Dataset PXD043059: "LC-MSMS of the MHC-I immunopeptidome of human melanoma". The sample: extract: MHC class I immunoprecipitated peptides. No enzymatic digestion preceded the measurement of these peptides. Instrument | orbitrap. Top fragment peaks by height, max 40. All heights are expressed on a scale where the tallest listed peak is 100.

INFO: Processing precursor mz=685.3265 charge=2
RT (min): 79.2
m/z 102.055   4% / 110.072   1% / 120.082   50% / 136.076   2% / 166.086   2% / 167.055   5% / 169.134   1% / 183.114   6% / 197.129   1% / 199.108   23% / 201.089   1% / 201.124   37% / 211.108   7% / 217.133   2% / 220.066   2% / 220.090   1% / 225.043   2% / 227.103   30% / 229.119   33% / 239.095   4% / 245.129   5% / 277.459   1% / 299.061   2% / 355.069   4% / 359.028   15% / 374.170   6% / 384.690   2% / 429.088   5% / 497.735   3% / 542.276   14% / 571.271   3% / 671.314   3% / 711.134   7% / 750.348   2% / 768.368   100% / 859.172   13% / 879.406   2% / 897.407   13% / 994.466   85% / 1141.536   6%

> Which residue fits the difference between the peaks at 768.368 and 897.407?
Here the gap is 129.039, a match for glutamate (E) with its residue mass of 129.043.

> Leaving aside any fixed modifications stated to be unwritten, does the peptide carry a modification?
Modifications to report: none.

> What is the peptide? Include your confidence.
EVFPEPEGRYF
Match confidence: 99%

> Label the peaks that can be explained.
166.09: y1
542.28: y4
671.31: y5
768.37: y6
384.69: y6²⁺
897.41: y7
994.47: y8
497.74: y8²⁺
1141.54: y9
571.27: y9²⁺
229.12: b2
750.35: y6-H2O
879.41: y7-H2O
211.11: b2-H2O
102.06: a1
201.12: a2
199.11: internal-PE-CO
217.13: internal-FP-CO
227.10: internal-PE
245.13: internal-FP
374.17: internal-FPE
120.08: immonium F
136.08: immonium Y

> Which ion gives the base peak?
For m/z 768.368, the assignment is y6: the last 6 residues (PEGRYF), charge 1+.

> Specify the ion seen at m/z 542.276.
It is y4 at m/z 542.276: the last 4 residues (GRYF), charge 1+.

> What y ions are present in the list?
y1, y4, y5, y6, y7, y8 and y9.